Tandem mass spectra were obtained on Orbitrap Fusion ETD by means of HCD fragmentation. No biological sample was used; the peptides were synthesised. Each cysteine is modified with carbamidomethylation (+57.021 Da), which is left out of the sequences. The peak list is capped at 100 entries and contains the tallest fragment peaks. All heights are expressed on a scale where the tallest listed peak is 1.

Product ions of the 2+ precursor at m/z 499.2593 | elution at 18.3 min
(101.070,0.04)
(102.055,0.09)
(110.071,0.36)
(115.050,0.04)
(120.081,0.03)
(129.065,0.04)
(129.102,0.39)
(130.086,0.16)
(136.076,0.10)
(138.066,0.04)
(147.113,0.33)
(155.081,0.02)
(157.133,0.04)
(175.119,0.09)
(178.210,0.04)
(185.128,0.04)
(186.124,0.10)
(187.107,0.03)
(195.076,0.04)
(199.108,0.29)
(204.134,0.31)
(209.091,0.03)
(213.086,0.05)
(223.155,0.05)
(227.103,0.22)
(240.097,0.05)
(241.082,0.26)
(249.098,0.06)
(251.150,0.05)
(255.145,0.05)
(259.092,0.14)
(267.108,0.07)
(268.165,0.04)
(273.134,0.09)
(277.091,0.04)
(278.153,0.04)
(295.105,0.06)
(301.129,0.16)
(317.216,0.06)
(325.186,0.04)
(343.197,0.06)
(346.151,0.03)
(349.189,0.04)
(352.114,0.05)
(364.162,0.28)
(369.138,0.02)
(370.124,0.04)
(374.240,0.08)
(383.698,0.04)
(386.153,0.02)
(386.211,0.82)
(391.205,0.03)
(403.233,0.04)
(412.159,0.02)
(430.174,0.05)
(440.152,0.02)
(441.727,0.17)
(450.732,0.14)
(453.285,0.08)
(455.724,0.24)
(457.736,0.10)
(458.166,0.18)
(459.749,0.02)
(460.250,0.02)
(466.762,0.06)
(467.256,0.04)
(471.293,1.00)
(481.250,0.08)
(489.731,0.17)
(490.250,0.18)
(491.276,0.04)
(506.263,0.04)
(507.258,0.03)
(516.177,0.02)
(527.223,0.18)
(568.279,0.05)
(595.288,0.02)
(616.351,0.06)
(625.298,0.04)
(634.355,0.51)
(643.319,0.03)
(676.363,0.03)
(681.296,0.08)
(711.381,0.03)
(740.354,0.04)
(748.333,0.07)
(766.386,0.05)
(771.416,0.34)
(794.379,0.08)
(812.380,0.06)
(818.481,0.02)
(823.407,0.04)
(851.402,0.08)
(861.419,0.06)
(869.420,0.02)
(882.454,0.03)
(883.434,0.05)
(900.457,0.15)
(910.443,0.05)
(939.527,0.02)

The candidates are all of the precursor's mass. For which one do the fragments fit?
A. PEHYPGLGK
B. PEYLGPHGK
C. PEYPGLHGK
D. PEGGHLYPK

Final answer: A, PEHYPGLGK. b and y ions that find a matching peak: 16 for A, 9 for B, 9 for C and 7 for D.

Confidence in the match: 99%
Explained peaks: Imm-E = 102.055, Imm-H = 110.071, y1-H2O = 129.102, y1-NH3 = 130.086, Imm-Y = 136.076, y1 = 147.113, int(PG) = 155.081, y2-H2O = 186.124, y2-NH3 = 187.107, a2 = 199.108, y2 = 204.134, b2-H2O = 209.091, b2 = 227.103, int(EH-H2O) = 249.098, int(EH) = 267.108, int(PGL) = 268.165, int(HY-CO) = 273.134, int(HY) = 301.129, y3 = 317.216, int(PGLG) = 325.186, b3-H2O = 346.151, b3 = 364.162, y4 = 374.240, y7²⁺ = 386.211, int(EHY-H2O) = 412.159, int(EHY) = 430.174, y8-H2O²⁺ = 441.727, y8²⁺ = 450.732, y5 = 471.293, parent-H2O²⁺ = 490.250, b4 = 527.223, y6 = 634.355, b6 = 681.296, a7 = 766.386, y7 = 771.416, b7 = 794.379, a8 = 823.407, b8 = 851.402, y8-H2O = 882.454, y8-NH3 = 883.434, y8 = 900.457